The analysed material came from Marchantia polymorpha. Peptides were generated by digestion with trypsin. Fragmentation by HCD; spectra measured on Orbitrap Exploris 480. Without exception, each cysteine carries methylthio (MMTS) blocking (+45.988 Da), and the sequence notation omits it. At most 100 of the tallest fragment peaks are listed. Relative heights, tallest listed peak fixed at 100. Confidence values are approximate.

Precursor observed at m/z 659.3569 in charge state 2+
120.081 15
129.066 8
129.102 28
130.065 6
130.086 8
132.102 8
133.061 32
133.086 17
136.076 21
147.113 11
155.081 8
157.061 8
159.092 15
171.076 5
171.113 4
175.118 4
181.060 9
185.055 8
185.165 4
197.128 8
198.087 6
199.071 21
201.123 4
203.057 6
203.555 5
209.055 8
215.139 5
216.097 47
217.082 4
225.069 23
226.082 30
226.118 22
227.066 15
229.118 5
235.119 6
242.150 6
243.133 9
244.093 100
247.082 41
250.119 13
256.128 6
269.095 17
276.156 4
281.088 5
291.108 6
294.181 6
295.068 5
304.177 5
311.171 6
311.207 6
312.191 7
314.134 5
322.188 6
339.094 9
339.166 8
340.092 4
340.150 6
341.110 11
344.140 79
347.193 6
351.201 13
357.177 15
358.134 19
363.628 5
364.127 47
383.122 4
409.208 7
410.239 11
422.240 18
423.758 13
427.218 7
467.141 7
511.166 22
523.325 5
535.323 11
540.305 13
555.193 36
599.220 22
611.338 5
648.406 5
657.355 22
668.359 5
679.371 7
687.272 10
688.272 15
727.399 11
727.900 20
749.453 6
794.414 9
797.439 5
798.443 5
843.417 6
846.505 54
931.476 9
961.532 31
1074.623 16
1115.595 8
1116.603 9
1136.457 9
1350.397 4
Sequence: NEIDPTLIAGFK [0.99]
Formula: C60H96N14O19
Monoisotopic mass: 1316.6976 Da
Precursor error: +1.2 ppm
Explained intensity: 35%
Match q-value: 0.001
Measured neutral mass: 1316.699 Da
Stretches of unproven order: N1-E2
Marked peaks: {"147.113": "y1", "294.181": "y2", "351.201": "y3", "422.240": "y4", "535.323": "y5", "648.406": "y6", "749.453": "y7", "846.505": "y8", "423.758": "y8(2+)", "961.532": "y9", "1074.623": "y10", "244.093": "b2", "357.177": "b3", "129.102": "y1-18", "130.086": "y1-17", "226.082": "b2-18", "227.066": "b2-17", "339.166": "b3-18", "340.150": "b3-17", "216.097": "a2", "242.150": "internal IAG", "312.191": "internal PTL", "314.134": "internal DPT", "427.218": "internal IDPT", "120.081": "Imm-F"}
Apparently also in the isolation window: DQNYPGAIAIHHPNVAEK (3+), giving y2 276.156, y3 347.193, b3 358.134, y6 657.355, y7 794.414, y8 931.476, y10 1115.595